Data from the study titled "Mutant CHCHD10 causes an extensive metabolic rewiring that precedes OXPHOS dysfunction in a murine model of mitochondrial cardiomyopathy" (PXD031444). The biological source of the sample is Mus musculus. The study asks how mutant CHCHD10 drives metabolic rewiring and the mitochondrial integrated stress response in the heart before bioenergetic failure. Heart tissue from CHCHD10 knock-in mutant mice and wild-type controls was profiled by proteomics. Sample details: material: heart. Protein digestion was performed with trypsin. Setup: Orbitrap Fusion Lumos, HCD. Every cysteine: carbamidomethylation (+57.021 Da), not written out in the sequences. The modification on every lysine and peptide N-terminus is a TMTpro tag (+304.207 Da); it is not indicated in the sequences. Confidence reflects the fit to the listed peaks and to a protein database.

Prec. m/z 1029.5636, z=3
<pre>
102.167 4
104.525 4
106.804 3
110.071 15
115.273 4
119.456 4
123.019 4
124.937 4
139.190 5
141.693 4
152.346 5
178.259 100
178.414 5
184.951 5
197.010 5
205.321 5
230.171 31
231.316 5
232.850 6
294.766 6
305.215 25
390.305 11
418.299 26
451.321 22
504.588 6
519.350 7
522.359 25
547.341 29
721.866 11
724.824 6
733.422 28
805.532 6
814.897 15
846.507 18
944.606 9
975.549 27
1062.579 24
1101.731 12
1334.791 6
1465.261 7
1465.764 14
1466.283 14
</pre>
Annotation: 451.321 y1 | 522.359 y2 | 1101.731 y4 | 418.299 b1 | 547.341 b2 | 733.422 b3 | 846.507 b4 | 975.549 b5 | 1062.579 b6 | 721.866 b9++ | 814.897 b11++ | 390.305 a1 | 519.350 a2 | 110.071 imm. H | 305.215 intact tag
Proposed sequence: IEWLESHQDADIEDFKAK
ID confidence: 99%
Precursor mass error: +4.8 ppm; Explained intensity: 52%; Bonds covered: 11 of 17; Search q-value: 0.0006; Organism: Mus musculus; Measured neutral mass: 3085.669 Da; Order not shown by the fragments: H7-D9, A10-D11, I12-D14, F15-K16